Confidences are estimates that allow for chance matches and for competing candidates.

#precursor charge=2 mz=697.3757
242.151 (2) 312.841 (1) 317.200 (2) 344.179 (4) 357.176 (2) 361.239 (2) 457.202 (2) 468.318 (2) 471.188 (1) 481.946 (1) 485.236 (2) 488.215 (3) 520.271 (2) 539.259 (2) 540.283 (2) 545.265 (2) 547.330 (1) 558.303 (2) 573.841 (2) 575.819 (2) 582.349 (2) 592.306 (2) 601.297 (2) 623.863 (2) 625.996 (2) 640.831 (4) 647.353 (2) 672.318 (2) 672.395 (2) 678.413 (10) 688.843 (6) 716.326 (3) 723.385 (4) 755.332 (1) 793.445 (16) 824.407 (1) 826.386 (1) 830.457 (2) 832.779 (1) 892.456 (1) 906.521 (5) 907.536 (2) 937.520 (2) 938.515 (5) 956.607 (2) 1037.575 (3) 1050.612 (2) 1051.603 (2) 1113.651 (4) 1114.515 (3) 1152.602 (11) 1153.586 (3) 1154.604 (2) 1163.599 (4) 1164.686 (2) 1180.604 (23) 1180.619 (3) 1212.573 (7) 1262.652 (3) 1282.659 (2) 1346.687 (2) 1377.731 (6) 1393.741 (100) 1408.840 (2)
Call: LQDMLDGFIK[hydroxyisobutyryl]K [85%]; alternatively LQDMLDGFIKK[hydroxyisobutyryl] [5%]
Molecular formula: C63H104N14O19S | Theoretical neutral mass: 1392.7323 Da | Precursor mass error: +3.3 ppm | Matched intensity: 56% | Cleavages seen: 7 of 10 | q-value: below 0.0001 | Source protein: Eukaryotic translation initiation factor 5 (Eif5, P59325) | Protein positions: 85-95
Explained peaks, taking the likeliest candidate:
242.151 (2)[b2] 312.841 (1)[none] 317.200 (2)[none] 344.179 (4)[none] 357.176 (2)[b3] 361.239 (2)[y2] 457.202 (2)[none] 468.318 (2)[none] 471.188 (1)[b4-NH3] 481.946 (1)[none] 485.236 (2)[none] 488.215 (3)[b4] 520.271 (2)[none] 539.259 (2)[none] 540.283 (2)[none] 545.265 (2)[none] 547.330 (1)[none] 558.303 (2)[none] 573.841 (2)[none] 575.819 (2)[none] 582.349 (2)[none] 592.306 (2)[none] 601.297 (2)[b5] 623.863 (2)[none] 625.996 (2)[none] 640.831 (4)[y10 2+] 647.353 (2)[none] 672.318 (2)[none] 672.395 (2)[none] 678.413 (10)[y5] 688.843 (6)[none] 716.326 (3)[b6] 723.385 (4)[none] 755.332 (1)[b7-H2O] 793.445 (16)[y6] 824.407 (1)[none] 826.386 (1)[none] 830.457 (2)[none] 832.779 (1)[none] 892.456 (1)[none] 906.521 (5)[y7] 907.536 (2)[none] 937.520 (2)[none] 938.515 (5)[none] 956.607 (2)[none] 1037.575 (3)[y8] 1050.612 (2)[none] 1051.603 (2)[none] 1113.651 (4)[none] 1114.515 (3)[none] 1152.602 (11)[y9] 1153.586 (3)[none] 1154.604 (2)[none] 1163.599 (4)[none] 1164.686 (2)[none] 1180.604 (23)[none] 1180.619 (3)[none] 1212.573 (7)[none] 1262.652 (3)[y10-H2O] 1282.659 (2)[none] 1346.687 (2)[none] 1377.731 (6)[none] 1393.741 (100)[precursor] 1408.840 (2)[none]

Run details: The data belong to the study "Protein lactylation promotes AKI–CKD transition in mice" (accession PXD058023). The specimen is from Mus musculus. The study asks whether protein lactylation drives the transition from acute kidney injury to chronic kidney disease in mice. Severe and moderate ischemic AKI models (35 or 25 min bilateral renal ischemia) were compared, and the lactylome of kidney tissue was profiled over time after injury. Conditions of this sample: material: kidney. The proteins were cleaved with trypsin. Note that the instrument was timsTOF Pro. Fragment m/z values are singly charged equivalents where a charge could be assigned, and as recorded otherwise.